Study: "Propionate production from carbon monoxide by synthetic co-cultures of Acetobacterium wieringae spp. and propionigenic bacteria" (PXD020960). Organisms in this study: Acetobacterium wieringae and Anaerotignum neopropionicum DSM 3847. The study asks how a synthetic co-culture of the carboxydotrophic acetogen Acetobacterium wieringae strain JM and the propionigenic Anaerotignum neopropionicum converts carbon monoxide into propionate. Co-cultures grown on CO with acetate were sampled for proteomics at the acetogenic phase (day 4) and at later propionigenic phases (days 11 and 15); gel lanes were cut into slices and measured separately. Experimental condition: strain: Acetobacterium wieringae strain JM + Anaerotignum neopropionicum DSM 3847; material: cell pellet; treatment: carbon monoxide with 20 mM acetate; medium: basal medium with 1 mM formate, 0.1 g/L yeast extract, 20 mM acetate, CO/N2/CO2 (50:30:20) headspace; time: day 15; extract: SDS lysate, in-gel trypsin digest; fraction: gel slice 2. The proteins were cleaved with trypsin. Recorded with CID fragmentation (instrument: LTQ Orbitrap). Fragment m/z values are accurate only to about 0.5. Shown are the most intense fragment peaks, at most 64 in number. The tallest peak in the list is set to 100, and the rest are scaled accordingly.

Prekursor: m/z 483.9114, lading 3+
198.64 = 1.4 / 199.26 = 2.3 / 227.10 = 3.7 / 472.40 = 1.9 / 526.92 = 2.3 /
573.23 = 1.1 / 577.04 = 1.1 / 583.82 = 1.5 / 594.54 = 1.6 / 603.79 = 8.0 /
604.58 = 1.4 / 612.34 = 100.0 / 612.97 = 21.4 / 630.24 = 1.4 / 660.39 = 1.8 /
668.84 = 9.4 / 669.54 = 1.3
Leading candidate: IIGNGNNHGPDVSR (prob. 0.99)
Modifications: none; Elemental formula: C59H96N22O21; Calculated mass: 1448.7120 Da; Explained intensity: 73%; Bonds covered: 3 of 13; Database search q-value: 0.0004; Source protein: ATP-dependent protease ATPase subunit ClpY (clpY, A0A1F2PDL3); Residues: 286-299; Protein's organism: Acetobacterium wieringae; Observed mass: 1448.712 Da
Annotated peaks:
198.64 = 1.4 none / 199.26 = 2.3 a(2)+ / 227.10 = 3.7 b(2)+ / 472.40 = 1.9 none / 526.92 = 2.3 y(10)++ /
573.23 = 1.1 none / 577.04 = 1.1 none / 583.82 = 1.5 none / 594.54 = 1.6 none / 603.79 = 8.0 none /
604.58 = 1.4 none / 612.34 = 100.0 y(12)++ / 612.97 = 21.4 none / 630.24 = 1.4 none / 660.39 = 1.8 none /
668.84 = 9.4 y(13)++ / 669.54 = 1.3 none